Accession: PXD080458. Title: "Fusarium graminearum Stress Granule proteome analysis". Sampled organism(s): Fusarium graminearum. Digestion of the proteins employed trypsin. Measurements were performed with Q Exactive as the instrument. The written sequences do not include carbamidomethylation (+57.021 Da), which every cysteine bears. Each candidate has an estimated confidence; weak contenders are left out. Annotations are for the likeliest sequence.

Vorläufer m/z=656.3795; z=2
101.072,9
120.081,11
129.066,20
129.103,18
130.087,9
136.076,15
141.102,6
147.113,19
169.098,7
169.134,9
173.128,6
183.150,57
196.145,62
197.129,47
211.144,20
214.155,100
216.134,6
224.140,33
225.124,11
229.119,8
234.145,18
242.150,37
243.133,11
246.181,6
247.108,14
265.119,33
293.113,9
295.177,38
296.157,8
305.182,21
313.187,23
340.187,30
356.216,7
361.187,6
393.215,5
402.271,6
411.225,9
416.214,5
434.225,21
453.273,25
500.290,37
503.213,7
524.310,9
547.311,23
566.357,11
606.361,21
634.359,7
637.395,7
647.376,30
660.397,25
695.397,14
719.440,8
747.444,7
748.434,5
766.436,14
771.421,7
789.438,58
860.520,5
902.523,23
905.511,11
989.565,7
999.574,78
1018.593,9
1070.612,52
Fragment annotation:
- 147.113: y1
- 234.145: y2
- 305.182: y3
- 434.225: y4
- 547.311: y5
- 660.397: y6
- 789.438: y7
- 902.523: y8
- 999.574: y9
- 500.290: y9++
- 1070.612: y10
- 242.150: b2
- 313.187: b3
- 129.103: y1-H2O
- 130.087: y1-NH3
- 216.134: y2-H2O
- 416.214: y4-H2O
- 771.421: y7-H2O
- 224.140: b2-H2O
- 225.124: b2-NH3
- 295.177: b3-H2O
- 393.215: b4-NH3
- 634.359: b6-H2O
- 747.444: b7-H2O
- 860.520: b8-H2O
- 989.565: b9-H2O
- 101.072: a1
- 214.155: a2
- 647.376: precursor-H2O++
- 141.102: internal-AP-CO
- 169.098: internal-AP
- 183.150: internal-PI-CO
- 211.144: internal-PI
- 243.133: internal-IE
- 340.187: internal-PIE
- 356.216: internal-IEL
- 411.225: internal-APIE
- 453.273: internal-PIEL
- 566.357: internal-PIELL
- 695.397: internal-PIELLE
Candidates:
1. QIAPIELLEASK [secure, 99%]
Modified residues: none
Calculated monoisotopic mass: 1310.7446 Da
Matched intensity: 73%
Cleavages seen: 10 of 11
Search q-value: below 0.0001
Taxon: Gibberella zeae
Observed mass: 1310.744 Da
Probable second peptide in the scan: EYLDAIGFGVVK [z=2] - y2 246.181, b2 293.113, y4 402.271, y6 606.361, y9 905.511, y10 1018.593